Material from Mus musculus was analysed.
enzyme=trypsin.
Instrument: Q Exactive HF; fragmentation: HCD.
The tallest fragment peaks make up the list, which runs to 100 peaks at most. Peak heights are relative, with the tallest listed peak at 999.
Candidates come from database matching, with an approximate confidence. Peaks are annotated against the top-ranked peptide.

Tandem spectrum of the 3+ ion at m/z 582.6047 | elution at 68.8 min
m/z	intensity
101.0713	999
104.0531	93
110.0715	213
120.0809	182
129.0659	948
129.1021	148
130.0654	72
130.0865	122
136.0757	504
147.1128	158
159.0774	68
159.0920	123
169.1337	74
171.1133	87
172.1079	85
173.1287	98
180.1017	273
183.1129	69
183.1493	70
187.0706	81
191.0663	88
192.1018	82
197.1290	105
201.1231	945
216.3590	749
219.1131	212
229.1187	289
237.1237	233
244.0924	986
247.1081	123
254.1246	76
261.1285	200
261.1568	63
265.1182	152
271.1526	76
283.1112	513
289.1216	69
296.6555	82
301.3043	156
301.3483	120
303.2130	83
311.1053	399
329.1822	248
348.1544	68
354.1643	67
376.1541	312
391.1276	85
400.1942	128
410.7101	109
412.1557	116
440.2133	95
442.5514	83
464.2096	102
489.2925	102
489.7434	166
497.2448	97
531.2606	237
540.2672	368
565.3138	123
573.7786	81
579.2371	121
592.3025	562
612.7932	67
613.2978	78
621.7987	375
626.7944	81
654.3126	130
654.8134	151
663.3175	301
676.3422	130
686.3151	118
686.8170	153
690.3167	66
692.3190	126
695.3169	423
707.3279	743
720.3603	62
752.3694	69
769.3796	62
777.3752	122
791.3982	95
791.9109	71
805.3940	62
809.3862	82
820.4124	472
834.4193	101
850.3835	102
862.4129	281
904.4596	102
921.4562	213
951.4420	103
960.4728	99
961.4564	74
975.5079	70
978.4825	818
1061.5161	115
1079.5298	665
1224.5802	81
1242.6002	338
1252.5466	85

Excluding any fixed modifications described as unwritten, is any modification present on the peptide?
Yes, list oxidation on M5.

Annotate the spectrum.
147.1128: y1; 303.2130: y2; 489.2925: y3; 592.3025: y4; 296.6555: y4 2+; 707.3279: y5; 354.1643: y5 2+; 820.4124: y6; 410.7101: y6 2+; 921.4562: y7; 978.4825: y8; 489.7434: y8 2+; 1079.5298: y9; 540.2672: y9 2+; 1242.6002: y10; 621.7987: y10 2+; 695.3169: y11 2+; 129.0659: b2; 244.0924: b3; 129.1021: y1-H2O; 130.0865: y1-NH3; 960.4728: y8-H2O; 961.4564: y8-NH3; 1061.5161: y9-H2O; 531.2606: y9-H2O 2+; 1224.5802: y10-H2O; 612.7932: y10-H2O 2+; 663.3175: y11-CH4SO 2+; 686.3151: y11-H2O 2+; 440.2133: b5-CH4SO; 101.0713: a2; 159.0774: int(TG); 187.0706: int(AD); 201.1231: int(DI-CO); 229.1187: int(DI); 237.1237: int(YT-CO); 247.1081: int(YT-H2O); 261.1285: int(IM[Oxidation]); 265.1182: int(YT); 283.1112: int(M[Oxidation]Y-CO); 311.1053: int(M[Oxidation]Y); 376.1541: int(DIM[Oxidation]); 412.1557: int(M[Oxidation]YT); 104.0531: Imm-M; 136.0757: Imm-Y; 159.0920: Imm-W; 613.2978: y10-H2O 2+ iso1; 686.8170: y11-H2O 2+ iso1

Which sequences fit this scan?
1. GADIM[Oxidation]YTGTLDCWRK - 99%

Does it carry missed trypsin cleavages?
The number of missed sites is 1: after R14.

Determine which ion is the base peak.
m/z 101.0713 corresponds to a2, i.e. the first 2 residues (GA), charge 1+, minus CO.